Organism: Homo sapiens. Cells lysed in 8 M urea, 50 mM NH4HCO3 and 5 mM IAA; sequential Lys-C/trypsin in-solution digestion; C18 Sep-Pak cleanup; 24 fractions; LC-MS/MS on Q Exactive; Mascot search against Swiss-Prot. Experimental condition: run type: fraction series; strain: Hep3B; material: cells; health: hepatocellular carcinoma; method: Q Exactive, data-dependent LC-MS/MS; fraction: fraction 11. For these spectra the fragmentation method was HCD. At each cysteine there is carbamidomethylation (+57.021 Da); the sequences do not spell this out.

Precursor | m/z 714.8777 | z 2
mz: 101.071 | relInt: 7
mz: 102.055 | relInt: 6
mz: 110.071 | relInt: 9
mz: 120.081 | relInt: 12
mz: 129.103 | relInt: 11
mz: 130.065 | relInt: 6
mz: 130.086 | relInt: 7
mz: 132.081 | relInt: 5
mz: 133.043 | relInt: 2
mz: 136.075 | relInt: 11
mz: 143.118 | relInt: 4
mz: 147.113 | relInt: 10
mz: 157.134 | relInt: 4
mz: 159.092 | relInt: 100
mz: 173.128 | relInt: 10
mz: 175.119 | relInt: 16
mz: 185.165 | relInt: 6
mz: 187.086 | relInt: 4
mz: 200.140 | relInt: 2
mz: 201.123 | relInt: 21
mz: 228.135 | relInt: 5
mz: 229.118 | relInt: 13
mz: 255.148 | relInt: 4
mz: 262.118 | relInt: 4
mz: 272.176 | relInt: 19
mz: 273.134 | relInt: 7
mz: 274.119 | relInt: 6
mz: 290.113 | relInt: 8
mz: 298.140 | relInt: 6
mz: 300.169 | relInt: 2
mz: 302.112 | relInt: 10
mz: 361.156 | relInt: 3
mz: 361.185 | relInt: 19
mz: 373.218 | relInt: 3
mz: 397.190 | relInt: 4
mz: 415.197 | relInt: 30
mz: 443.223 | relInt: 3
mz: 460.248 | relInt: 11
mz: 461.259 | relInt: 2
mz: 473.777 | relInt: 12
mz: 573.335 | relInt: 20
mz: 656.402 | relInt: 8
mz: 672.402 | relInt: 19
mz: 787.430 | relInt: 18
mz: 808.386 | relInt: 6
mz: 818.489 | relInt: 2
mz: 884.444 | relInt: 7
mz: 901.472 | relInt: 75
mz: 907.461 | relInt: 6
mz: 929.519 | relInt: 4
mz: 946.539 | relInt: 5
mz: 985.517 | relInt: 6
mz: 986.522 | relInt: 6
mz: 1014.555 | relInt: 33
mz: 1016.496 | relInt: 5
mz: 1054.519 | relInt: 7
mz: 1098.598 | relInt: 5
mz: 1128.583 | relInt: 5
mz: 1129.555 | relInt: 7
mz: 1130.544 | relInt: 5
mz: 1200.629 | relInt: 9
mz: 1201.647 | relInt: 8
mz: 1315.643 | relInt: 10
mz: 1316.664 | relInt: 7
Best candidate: IDWINDVLVGER
Certainty: almost certain, 99%
PTMs: none
Elemental formula: C64H101N17O20
Theoretical neutral mass: 1427.7409 Da
Precursor error: -0.0 ppm
Source protein: Alpha-parvin (PARVA, Q9NVD7)
Position in protein: 102-113
Protein's organism: Homo sapiens
Fragment ions: [(159.092, "W immonium"), (901.472, "y(8)"), (1014.555, "y(9)"), (415.197, "b(3)"), (201.123, "a(2)"), (573.335, "y(5)"), (272.176, "int. WI-CO"), (672.402, "y(6)"), (361.185, "y(3)"), (787.430, "y(7)"), (175.119, "y(1)"), (229.118, "b(2)"), (460.248, "y(4)"), (302.112, "int. DW"), (1200.629, "y(10)"), (884.444, "y(8)-NH3"), (102.055, "E immonium"), (274.119, "int. DW-CO"), (228.135, "int. IN"), (397.190, "b(3)-H2O"), (443.223, "y(4)-NH3"), (300.169, "int. WI"), (200.140, "int. IN-CO")]